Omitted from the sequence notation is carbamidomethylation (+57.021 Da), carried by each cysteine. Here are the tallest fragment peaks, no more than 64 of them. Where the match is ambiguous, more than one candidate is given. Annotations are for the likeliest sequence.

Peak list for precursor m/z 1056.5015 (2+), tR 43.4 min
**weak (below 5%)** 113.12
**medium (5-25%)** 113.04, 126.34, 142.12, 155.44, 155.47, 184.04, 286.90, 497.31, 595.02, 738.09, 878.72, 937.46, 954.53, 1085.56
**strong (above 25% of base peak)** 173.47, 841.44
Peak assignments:
mz,ion
497.31,y5
841.44,y9
954.53,y10 +L
1085.56,y11 +M
937.46,y18-18^2
Putative IDs:
1) YGSVENDYVMLN(+0.98)GATPGPVK	0.55
2) something unlisted	0.45
Precursor neutral mass: 2110.988 Da

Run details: Organism: Schizosaccharomyces japonicus. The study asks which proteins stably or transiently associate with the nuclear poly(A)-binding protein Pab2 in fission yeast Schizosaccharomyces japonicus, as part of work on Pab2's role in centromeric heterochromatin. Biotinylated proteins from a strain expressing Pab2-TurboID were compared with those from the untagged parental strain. Experimental condition: material: vegetative cells; genotype: parental strain (untagged); treatment: no bait (parental control); extract: streptavidin enrichment of biotinylated proteins. The proteins were cleaved with trypsin. Setup: Orbitrap Fusion, HCD.